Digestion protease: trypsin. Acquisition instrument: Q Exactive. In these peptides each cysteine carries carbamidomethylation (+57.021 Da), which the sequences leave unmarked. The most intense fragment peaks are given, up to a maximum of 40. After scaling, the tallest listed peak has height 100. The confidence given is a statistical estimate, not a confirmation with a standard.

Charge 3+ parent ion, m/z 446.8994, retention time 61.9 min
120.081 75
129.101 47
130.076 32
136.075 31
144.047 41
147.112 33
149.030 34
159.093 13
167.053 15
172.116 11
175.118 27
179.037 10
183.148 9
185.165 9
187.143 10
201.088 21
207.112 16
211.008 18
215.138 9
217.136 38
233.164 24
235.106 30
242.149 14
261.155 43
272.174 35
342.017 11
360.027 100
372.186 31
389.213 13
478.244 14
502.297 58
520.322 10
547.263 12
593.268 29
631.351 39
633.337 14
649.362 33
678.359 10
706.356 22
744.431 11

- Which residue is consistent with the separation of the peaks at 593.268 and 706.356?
  Gap of 113.088 observed, consistent with residue mass 113.084 for leucine or isoleucine (L/I).

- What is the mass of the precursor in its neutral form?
  1337.676 Da, calculated as (m/z − 1.00728) × 3.

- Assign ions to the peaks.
  147.112 y1 +K, 261.155 y2 +N, 389.213 y3 +Q, 502.297 y4 +I, 633.337 y5 +M, 478.244 b3 +KWY, 593.268 b4 +D, 706.356 b5 +L, 129.101 y1-H2O, 372.186 y3-NH3, 678.359 a5, 136.075 Imm-Y, 159.093 Imm-W

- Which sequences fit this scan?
  KWYDLMIQNK (0.99)